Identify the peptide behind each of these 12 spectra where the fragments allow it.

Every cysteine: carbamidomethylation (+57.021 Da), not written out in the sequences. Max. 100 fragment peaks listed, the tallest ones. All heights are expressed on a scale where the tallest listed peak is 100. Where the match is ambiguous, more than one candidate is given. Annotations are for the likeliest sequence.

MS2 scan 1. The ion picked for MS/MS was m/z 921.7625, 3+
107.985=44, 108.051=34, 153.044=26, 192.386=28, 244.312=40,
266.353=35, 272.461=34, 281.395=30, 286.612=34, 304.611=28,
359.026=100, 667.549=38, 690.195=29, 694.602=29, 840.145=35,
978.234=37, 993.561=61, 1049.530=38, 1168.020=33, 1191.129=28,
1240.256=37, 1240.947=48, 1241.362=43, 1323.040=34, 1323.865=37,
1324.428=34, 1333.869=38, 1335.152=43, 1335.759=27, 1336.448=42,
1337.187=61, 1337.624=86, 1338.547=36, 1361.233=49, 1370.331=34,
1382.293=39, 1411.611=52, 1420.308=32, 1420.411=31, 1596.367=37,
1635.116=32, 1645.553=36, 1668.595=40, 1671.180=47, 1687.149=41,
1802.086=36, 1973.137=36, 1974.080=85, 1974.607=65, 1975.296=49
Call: not identified

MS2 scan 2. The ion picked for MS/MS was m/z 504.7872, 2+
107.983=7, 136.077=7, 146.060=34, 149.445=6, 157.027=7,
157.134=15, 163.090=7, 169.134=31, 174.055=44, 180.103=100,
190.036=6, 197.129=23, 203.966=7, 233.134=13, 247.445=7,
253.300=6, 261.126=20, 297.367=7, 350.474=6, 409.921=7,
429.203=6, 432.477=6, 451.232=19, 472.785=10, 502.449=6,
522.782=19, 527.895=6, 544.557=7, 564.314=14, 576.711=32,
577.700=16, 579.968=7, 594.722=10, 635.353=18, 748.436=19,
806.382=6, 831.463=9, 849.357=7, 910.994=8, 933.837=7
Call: no reliable match

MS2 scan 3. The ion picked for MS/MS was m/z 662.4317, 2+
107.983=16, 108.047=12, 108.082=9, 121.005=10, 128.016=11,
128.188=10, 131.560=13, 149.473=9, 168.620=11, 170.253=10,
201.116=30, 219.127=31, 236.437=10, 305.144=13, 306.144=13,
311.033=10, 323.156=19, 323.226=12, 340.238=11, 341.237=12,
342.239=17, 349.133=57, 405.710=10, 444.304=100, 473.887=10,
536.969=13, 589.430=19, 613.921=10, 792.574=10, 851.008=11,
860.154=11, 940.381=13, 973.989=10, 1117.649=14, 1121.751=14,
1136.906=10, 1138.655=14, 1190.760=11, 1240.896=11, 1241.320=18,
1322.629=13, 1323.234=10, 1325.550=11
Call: no reliable match

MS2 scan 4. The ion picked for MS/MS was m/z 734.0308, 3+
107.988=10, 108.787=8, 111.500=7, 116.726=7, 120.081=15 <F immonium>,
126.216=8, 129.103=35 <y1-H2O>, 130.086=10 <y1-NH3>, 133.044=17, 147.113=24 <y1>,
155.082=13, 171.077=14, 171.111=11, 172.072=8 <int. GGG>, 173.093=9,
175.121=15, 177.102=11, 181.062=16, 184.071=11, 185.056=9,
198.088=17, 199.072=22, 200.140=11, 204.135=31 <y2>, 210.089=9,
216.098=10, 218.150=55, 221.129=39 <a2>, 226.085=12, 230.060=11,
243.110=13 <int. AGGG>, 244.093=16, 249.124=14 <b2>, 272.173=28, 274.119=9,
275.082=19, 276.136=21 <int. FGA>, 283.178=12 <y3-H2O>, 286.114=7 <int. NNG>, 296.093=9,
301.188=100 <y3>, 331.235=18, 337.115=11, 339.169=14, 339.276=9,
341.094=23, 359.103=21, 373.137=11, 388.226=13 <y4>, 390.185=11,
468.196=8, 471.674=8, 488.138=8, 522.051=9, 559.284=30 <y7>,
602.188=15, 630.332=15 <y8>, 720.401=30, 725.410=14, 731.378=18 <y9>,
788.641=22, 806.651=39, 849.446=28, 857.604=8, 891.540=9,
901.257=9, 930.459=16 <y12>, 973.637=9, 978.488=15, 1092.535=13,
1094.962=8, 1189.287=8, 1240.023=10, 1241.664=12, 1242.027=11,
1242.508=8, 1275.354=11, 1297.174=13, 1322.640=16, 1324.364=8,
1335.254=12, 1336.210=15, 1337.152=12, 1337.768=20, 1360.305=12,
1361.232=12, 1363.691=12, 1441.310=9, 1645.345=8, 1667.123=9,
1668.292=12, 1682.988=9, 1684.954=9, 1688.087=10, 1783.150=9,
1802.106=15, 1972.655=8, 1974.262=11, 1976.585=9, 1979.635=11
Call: TFKLSSSSNNGFGAATAGGGSPGK (90%)
Chemical formula: C93H146N28O34
Monoisotopic mass: 2199.0556 Da
Precursor error: +6.8 ppm
Residues the ladder does not order: T1-F2, K3-F12, G13-A15

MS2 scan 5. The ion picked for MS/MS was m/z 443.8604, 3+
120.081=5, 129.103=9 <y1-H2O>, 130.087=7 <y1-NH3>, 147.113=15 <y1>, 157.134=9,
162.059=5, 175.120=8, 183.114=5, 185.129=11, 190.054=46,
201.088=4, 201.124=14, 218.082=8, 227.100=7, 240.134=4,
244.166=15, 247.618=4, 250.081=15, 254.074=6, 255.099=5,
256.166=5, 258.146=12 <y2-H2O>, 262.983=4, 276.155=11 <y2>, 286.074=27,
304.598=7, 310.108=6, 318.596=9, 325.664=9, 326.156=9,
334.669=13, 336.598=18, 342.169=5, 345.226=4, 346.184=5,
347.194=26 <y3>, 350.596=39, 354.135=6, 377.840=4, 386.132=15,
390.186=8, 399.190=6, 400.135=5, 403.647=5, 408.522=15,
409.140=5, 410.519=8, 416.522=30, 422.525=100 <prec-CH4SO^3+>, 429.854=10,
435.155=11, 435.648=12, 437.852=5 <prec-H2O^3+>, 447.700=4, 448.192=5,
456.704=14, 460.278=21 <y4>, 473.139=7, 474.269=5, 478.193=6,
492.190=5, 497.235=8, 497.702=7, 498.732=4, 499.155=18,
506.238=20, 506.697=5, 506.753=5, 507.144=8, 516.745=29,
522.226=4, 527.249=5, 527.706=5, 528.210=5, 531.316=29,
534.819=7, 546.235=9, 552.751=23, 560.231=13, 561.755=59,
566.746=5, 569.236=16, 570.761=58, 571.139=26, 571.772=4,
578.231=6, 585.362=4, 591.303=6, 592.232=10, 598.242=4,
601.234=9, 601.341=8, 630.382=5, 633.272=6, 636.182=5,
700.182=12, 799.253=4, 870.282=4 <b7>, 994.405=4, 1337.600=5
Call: YQM[Oxidation]DNDSLAEK (60%)

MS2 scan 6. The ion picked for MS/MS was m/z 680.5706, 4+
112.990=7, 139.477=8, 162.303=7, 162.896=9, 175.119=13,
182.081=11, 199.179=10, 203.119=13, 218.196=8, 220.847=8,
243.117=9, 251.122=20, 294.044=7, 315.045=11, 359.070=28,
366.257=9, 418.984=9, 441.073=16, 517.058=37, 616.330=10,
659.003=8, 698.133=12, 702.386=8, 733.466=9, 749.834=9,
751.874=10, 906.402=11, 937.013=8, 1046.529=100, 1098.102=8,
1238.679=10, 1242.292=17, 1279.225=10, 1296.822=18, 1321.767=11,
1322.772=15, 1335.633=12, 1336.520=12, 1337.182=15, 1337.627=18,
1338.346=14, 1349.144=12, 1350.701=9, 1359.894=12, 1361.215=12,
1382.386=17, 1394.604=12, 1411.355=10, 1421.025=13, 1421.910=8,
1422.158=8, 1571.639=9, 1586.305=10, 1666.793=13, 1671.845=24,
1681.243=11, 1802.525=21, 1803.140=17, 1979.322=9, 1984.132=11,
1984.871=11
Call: unassigned

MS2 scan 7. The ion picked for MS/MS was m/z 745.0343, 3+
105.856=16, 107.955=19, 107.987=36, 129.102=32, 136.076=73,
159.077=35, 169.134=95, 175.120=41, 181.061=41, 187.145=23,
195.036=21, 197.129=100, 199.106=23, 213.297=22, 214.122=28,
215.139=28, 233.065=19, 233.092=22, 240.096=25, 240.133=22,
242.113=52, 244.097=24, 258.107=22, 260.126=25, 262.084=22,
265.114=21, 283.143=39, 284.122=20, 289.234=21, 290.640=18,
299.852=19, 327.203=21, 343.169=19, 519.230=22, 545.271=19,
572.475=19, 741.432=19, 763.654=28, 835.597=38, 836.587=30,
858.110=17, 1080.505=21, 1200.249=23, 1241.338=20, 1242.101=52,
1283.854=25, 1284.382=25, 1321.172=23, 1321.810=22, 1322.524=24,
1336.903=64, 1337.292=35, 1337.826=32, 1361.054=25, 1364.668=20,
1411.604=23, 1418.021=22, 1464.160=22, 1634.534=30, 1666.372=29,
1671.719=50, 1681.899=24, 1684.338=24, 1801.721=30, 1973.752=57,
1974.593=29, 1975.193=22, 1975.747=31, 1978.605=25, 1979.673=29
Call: not identified

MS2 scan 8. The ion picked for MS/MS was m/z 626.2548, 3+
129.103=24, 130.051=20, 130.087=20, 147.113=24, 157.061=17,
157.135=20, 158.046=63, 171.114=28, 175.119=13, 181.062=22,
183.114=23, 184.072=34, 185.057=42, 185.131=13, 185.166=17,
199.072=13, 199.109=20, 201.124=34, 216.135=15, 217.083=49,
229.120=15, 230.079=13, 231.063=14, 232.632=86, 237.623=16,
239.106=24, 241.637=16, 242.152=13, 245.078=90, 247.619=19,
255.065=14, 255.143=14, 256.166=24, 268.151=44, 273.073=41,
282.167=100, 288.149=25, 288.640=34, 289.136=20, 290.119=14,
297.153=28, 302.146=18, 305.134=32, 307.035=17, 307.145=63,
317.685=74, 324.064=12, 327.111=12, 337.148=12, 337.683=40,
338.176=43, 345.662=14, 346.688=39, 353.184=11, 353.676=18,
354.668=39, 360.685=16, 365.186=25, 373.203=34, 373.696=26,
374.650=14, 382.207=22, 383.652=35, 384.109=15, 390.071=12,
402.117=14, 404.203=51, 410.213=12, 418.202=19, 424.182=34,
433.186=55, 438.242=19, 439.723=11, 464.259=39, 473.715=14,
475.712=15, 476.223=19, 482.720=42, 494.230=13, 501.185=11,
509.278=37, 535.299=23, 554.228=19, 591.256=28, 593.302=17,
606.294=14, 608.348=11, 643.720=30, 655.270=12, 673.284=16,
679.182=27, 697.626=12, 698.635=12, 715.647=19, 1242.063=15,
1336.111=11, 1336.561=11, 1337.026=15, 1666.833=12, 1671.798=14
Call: unidentified

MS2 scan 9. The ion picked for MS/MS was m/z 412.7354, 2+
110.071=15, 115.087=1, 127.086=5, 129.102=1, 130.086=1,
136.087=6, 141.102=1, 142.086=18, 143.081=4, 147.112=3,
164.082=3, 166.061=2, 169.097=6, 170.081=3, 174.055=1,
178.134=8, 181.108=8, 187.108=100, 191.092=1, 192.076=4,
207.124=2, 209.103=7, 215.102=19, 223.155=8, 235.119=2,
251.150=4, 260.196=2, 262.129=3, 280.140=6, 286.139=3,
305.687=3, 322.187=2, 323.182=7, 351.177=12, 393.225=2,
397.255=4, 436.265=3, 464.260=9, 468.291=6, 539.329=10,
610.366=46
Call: no confident match

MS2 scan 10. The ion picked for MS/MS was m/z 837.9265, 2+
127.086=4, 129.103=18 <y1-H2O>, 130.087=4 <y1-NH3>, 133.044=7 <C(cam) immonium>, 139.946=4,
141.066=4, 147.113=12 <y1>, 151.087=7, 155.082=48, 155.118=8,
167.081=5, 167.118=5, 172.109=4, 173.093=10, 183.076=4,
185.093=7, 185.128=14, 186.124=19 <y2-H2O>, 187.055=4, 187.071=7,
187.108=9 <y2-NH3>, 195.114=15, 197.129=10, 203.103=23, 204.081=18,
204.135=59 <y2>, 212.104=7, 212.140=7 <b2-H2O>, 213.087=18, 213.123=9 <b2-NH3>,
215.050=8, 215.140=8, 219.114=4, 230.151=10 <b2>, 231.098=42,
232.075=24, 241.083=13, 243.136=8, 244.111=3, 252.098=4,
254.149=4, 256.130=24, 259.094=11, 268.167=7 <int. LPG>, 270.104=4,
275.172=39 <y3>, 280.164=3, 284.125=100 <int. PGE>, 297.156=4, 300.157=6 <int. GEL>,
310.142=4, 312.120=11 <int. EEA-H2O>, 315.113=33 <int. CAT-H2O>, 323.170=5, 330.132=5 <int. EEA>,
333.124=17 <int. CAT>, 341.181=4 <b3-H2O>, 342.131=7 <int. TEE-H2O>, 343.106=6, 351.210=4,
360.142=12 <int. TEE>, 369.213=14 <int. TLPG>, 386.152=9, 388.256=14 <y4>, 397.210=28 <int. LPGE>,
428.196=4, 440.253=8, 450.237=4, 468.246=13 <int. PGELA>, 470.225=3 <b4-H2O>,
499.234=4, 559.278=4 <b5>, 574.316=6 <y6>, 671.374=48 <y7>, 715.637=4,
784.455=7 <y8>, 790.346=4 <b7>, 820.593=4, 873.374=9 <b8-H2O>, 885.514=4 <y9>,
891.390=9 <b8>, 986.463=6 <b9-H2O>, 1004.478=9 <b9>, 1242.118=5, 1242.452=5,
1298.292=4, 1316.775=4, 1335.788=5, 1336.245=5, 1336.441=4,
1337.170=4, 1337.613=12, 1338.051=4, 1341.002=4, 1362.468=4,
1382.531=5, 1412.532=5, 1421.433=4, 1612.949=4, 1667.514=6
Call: KTEEACATLPGELAGK (99%)
Chemical formula: C70H119N19O26S
Monoisotopic mass: 1673.8294 Da
Precursor error: +5.4 ppm
Species: Mytilus galloprovincialis
Residues the ladder does not order: K1-T2, E3-A5, C6-A7, G11-E12

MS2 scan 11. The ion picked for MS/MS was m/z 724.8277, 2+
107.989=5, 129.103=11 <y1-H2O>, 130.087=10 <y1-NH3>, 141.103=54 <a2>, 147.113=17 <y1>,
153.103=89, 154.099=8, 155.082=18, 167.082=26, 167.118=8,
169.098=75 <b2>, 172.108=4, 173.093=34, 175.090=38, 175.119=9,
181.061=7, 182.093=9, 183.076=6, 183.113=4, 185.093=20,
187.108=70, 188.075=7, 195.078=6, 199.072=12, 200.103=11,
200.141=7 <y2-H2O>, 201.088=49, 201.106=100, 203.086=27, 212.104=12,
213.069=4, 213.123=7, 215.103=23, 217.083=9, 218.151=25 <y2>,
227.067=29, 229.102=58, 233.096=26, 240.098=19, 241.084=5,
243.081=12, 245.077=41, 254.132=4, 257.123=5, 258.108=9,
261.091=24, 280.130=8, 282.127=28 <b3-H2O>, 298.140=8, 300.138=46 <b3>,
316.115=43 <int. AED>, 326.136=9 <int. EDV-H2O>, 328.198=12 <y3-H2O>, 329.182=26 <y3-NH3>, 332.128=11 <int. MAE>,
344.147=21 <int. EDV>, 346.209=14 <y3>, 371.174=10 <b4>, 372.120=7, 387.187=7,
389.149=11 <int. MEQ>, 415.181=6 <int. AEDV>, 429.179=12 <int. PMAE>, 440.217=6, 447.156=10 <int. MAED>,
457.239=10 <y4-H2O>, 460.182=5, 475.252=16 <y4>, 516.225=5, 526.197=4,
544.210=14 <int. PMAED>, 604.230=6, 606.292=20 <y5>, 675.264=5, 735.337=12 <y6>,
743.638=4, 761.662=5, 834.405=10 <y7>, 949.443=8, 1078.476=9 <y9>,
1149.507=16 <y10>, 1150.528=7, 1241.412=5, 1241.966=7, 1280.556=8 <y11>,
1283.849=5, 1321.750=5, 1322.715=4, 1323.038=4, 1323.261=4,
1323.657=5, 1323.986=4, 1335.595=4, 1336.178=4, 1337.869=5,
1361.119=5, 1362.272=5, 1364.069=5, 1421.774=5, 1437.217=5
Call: APMAEDVEMEQAK (99%)
Chemical formula: C59H97N15O23S2
Monoisotopic mass: 1447.6323 Da
Precursor error: +5.9 ppm
Species: Mytilus galloprovincialis
Residues the ladder does not order: A1-P2, E5-D6

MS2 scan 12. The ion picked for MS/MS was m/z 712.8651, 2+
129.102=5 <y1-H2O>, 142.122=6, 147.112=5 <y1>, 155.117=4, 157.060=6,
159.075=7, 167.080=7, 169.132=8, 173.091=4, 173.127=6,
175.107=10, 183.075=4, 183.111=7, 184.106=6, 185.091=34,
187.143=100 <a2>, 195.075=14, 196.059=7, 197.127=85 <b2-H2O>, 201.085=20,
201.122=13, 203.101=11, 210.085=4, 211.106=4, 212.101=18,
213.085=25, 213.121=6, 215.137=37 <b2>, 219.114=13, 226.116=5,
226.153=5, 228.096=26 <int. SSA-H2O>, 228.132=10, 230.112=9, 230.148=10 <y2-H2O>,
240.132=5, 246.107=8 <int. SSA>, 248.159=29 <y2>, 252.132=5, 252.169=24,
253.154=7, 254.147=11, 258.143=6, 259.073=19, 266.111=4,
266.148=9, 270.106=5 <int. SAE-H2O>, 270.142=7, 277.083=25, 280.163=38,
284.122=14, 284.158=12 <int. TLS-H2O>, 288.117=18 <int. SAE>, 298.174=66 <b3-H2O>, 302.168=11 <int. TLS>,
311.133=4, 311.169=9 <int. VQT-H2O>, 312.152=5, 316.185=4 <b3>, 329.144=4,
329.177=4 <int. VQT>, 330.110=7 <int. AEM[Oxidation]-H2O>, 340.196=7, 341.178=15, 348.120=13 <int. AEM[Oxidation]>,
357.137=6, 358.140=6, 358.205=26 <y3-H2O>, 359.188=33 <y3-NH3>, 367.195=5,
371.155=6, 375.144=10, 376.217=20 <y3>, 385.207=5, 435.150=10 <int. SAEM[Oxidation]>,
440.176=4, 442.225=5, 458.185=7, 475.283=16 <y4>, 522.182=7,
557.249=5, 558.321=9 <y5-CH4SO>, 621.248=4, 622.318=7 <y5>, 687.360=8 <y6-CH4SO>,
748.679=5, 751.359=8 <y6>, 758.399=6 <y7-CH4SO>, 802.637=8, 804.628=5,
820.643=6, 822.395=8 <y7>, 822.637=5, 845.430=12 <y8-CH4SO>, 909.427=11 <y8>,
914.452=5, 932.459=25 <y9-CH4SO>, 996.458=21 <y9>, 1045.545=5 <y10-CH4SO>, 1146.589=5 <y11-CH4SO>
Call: ITTLSSAEM[Oxidation]VQTK (99%)
Chemical formula: C59H105N15O23S
Monoisotopic mass: 1423.7228 Da
Precursor error: -5.0 ppm
Species: Mytilus galloprovincialis
Residues the ladder does not order: I1-T2

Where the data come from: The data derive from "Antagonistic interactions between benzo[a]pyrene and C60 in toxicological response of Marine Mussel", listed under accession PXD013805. Origin (species): Mytilus galloprovincialis. Marine mussels were exposed for 3 days to benzo[a]pyrene, fullerene (nC60) or mixtures of benzo[a]pyrene with 1 mg/L nC60, against a DMSO vehicle control, to study the interaction of the two contaminants. Label-free shotgun proteomics of digestive gland tissue (3 pooled mussels per replicate) was used alongside DNA damage biomarkers and chemical uptake measurements. Conditions of this sample: material: digestive gland. Peptides were produced with trypsin as the protease. Instrument of acquisition: LTQ Orbitrap Velos.